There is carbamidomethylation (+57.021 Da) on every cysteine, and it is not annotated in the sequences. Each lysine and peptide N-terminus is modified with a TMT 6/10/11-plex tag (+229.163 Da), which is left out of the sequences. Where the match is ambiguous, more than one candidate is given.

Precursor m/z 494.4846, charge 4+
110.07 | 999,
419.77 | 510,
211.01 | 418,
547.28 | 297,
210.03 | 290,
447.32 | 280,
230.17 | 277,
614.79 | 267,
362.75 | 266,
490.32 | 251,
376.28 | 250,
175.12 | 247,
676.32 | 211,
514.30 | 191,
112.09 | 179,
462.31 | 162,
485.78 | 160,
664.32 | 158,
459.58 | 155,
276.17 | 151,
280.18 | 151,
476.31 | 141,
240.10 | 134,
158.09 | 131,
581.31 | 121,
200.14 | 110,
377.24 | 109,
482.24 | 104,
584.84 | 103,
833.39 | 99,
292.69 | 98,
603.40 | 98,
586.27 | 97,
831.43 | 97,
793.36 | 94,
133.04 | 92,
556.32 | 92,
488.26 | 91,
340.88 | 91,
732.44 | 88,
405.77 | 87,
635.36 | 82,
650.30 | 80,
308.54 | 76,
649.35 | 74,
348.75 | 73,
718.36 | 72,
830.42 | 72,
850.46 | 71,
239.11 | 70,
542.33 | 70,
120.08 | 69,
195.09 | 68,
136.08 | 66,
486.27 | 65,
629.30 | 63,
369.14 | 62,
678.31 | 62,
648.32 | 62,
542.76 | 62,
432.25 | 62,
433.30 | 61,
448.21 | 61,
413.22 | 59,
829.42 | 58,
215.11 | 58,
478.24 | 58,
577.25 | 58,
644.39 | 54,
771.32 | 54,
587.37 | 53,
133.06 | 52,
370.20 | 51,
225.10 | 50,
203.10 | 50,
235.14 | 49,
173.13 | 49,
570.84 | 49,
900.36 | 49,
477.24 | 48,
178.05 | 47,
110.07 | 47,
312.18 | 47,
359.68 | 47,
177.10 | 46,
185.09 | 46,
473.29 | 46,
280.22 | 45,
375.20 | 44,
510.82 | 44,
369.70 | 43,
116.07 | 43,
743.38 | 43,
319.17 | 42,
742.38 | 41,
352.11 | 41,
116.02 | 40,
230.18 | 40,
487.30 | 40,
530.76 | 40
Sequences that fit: {"MADEAGSEAHREGETR": "very strong"}
Chemical formula: C75[13C]4H128N25[15N]O31S | Calculated mass: 1973.9064 Da | Precursor error: +1.5 ppm | Intensity explained: 28% | Protein match: Fibrinogen alpha chain (Fga, E9PV24) | Protein positions: 525-540 | Organism: Mus musculus | Order not fixed by the main ion series: M1-A2, A5-G6, A9-H10, R11-E14
Peak identities: {"175.12": "y1", "276.17": "y2", "478.24": "y8^2", "542.76": "y9^2", "586.27": "y10^2", "650.30": "y12^2", "432.25": "b2", "547.28": "b3", "676.32": "b4", "614.79": "b10^2", "158.09": "y1-NH3", "648.32": "a4", "110.07": "imm H", "112.09": "imm R-NH3", "230.17": "whole tag"}

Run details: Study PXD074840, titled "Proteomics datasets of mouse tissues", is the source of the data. Sample organism: Mus musculus. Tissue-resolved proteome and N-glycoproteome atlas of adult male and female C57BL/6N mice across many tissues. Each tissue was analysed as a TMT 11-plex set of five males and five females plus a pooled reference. Recorded for this sample: strain: C57BL/6N; sex: male and female mixed in TMT set. Enzyme used for proteolysis: trypsin. The spectra come from Orbitrap Exploris 240, and fragmentation was by HCD.